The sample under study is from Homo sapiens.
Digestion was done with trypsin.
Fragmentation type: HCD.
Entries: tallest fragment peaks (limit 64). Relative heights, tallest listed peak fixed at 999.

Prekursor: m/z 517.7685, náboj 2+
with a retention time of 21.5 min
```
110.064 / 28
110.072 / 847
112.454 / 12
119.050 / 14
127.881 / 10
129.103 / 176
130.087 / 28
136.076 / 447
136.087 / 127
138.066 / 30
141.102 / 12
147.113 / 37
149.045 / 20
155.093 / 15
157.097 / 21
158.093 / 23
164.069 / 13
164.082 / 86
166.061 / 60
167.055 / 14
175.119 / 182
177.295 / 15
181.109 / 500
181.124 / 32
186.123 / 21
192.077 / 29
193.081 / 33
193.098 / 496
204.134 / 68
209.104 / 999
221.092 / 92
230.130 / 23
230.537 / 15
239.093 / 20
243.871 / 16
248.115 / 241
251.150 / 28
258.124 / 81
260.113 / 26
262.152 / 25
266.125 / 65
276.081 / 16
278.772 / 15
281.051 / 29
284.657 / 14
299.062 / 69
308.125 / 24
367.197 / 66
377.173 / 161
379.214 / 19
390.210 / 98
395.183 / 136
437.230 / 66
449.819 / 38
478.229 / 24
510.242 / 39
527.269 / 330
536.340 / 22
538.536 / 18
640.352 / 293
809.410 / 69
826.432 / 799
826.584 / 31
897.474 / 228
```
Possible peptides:
1) HAWIHQSR	near certain, 99%
PTMs: none
Matched intensity: 65%
Backbone bonds with an ion: 7 of 7
Residues whose order the peaks leave open: none
Fragment annotation:
```
110.064 / 28 (none)
110.072 / 847 (imm. H)
112.454 / 12 (none)
119.050 / 14 (none)
127.881 / 10 (none)
129.103 / 176 (none)
130.087 / 28 (none)
136.076 / 447 (none)
136.087 / 127 (none)
138.066 / 30 (none)
141.102 / 12 (none)
147.113 / 37 (none)
149.045 / 20 (none)
155.093 / 15 (none)
157.097 / 21 (none)
158.093 / 23 (y1-NH3)
164.069 / 13 (none)
164.082 / 86 (none)
166.061 / 60 (none)
167.055 / 14 (none)
175.119 / 182 (y1)
177.295 / 15 (none)
181.109 / 500 (a2)
181.124 / 32 (none)
186.123 / 21 (none)
192.077 / 29 (none)
193.081 / 33 (none)
193.098 / 496 (none)
204.134 / 68 (none)
209.104 / 999 (b2)
221.092 / 92 (none)
230.130 / 23 (AW-CO internal)
230.537 / 15 (none)
239.093 / 20 (none)
243.871 / 16 (none)
248.115 / 241 (none)
251.150 / 28 (IH internal)
258.124 / 81 (AW internal)
260.113 / 26 (none)
262.152 / 25 (y2)
266.125 / 65 (HQ internal)
276.081 / 16 (none)
278.772 / 15 (none)
281.051 / 29 (none)
284.657 / 14 (none)
299.062 / 69 (none)
308.125 / 24 (none)
367.197 / 66 (none)
377.173 / 161 (b3-H2O)
379.214 / 19 (none)
390.210 / 98 (y3)
395.183 / 136 (b3)
437.230 / 66 (WIH internal)
449.819 / 38 (none)
478.229 / 24 (none)
510.242 / 39 (y4-NH3)
527.269 / 330 (y4)
536.340 / 22 (none)
538.536 / 18 (none)
640.352 / 293 (y5)
809.410 / 69 (y6-NH3)
826.432 / 799 (y6)
826.584 / 31 (none)
897.474 / 228 (y7)
```